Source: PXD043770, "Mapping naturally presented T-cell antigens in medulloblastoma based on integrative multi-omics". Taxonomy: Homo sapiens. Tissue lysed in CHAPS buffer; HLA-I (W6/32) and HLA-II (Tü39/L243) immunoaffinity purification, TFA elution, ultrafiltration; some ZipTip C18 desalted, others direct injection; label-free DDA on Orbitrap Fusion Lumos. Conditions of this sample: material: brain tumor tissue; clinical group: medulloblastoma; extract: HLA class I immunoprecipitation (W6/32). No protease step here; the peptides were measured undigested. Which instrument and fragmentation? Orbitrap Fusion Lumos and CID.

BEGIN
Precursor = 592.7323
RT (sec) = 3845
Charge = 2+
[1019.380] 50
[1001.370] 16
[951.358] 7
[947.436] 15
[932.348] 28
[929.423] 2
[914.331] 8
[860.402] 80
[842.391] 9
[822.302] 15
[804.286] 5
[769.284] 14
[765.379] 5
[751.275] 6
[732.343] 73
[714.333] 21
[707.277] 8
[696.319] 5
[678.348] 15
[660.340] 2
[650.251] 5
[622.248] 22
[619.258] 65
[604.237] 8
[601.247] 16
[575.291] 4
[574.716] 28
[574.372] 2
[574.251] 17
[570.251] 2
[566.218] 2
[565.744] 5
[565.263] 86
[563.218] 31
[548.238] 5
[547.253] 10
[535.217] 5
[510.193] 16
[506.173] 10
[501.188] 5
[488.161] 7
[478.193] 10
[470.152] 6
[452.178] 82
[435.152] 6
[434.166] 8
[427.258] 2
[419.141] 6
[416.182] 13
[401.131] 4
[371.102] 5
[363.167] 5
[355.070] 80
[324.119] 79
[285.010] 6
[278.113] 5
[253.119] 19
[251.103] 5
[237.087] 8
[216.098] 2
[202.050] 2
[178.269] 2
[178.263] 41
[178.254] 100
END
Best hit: NTFDGSM(ox)YSF - very strong
Modifications: oxidation on M7 | Formula: C52H69N11O19S | Theoretical neutral mass: 1183.4492 Da | Mass error: +0.7 ppm | Matched intensity: 22% | Bonds covered: 8 of 9 | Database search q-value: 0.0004 | Protein: von Willebrand factor (VWF, P04275) | Protein positions: 44-53 | Stretches of unproven order: N1-T2
Fragment annotation: 216.098 = b2, 253.119 = y2, 363.167 = b3, 416.182 = y3, 478.193 = b4, 535.217 = b5, 563.218 = y4, 604.237 = b6-18, 622.248 = b6, 650.251 = y5, 707.277 = y6, 751.275 = b7-18, 769.284 = b7, 804.286 = y7-18, 822.302 = y7, 914.331 = b8-18, 932.348 = b8, 951.358 = y8-18, 1001.370 = b9-18, 1019.380 = b9